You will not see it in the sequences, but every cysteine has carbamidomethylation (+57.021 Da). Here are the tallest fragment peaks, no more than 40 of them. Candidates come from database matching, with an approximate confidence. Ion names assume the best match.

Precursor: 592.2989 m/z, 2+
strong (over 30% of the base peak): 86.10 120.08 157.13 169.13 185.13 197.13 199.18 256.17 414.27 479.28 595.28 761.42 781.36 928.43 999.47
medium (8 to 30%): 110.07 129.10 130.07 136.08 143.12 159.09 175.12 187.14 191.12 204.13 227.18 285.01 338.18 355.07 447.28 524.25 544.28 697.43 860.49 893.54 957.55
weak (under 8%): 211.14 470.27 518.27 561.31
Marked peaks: 86.10 -> immonium L/I; 120.08 -> immonium F; 136.08 -> immonium Y; 157.13 -> a2; 159.09 -> immonium W; 175.12 -> y1; 185.13 -> b2; 256.17 -> b3; 338.18 -> y2; 524.25 -> y4; 595.28 -> y5; 781.36 -> y6; 928.43 -> y7; 999.47 -> y8
ID: ALAFWAGEYR
P(correct): 0.99
PTMs: none | Elemental formula: C57H78N14O14 | Precursor error: +0.9 ppm | Cleavages seen: 7 of 9 | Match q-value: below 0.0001
Likely interfering peptide: LIPVSLM[Oxidation]PLGK, charge 2, m/z 592.36; its peaks: 204.13 -> y2; 227.18 -> b2; 414.27 -> y4; 761.42 -> y7; 860.49 -> y8; 957.55 -> y9

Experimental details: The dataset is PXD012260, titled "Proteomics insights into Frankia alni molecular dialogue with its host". The sample analysed here came from Frankia alni ACN14a. Proteins briefly run into SDS-PAGE, excised as a single band, trypsin-digested; peptides analysed by nanoLC-MS/MS on a Q Exactive HF. Recorded for this sample: strain: ACN14a. Proteolysis: trypsin.